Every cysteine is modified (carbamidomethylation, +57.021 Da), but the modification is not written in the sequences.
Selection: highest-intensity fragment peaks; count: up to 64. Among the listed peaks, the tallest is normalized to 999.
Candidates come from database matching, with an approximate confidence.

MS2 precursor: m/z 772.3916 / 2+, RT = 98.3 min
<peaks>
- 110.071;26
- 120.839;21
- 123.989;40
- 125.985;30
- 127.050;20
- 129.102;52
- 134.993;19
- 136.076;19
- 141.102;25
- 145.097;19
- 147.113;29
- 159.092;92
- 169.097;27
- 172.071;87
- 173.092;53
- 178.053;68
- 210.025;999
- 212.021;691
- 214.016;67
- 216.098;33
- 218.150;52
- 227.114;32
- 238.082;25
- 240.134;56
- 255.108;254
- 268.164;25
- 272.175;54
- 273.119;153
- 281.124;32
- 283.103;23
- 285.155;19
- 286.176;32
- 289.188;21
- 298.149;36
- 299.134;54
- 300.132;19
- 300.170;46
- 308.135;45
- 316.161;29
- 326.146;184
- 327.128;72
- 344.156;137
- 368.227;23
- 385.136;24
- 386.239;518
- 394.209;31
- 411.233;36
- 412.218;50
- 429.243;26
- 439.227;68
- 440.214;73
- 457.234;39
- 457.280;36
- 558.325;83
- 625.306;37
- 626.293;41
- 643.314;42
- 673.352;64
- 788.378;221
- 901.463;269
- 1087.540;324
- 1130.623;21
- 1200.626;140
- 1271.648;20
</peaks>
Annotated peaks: 147.113 [y1 +K]; 218.150 [y2 +A]; 289.188 [y3 +A]; 386.239 [y4 +P]; 457.280 [y5 +A]; 558.325 [y6 +T]; 673.352 [y7 +D]; 788.378 [y8 +D]; 901.463 [y9 +I]; 1087.540 [y10 +W]; 1200.626 [y11 +L]; 172.071 [b2 +GN]; 273.119 [b3 +T]; 344.156 [b4 +A]; 643.314 [b6 +LW]; 129.102 [y1-H2O]; 368.227 [y4-H2O]; 255.108 [b3-H2O]; 326.146 [b4-H2O]; 327.128 [b4-NH3]; 439.227 [b5-H2O]; 440.214 [b5-NH3]; 625.306 [b6-H2O]; 626.293 [b6-NH3]; 316.161 [a4]; 141.102 [internal-AP-CO]; 145.097 [internal-TA-CO]; 169.097 [internal-AP]; 173.092 [internal-TA]; 216.098 [internal-NT]; 240.134 [internal-APA]; 268.164 [internal-TAL-H2O]; 272.175 [internal-LW-CO]; 286.176 [internal-TAL]; 300.170 [internal-LW]; 159.092 [W immonium]
Proposed sequence: GNTALWIDDTAPAAK
P(correct): 0.99
Close rivals: none in contention
Modified residues: none
Theoretical neutral mass: 1542.7678 Da
Intensity explained: 58%
Bonds covered: 13 of 14
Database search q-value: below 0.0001
Measured neutral mass: 1542.769 Da

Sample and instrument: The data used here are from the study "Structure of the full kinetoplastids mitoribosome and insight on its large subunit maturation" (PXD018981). The study's record names Leishmania tarentolae and Trypanosoma cruzi cruzi. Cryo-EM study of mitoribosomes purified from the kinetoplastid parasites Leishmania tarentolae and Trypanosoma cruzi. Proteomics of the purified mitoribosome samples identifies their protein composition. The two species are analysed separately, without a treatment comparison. Protease for the digest: trypsin. Instrument: Q Exactive; fragmentation: HCD.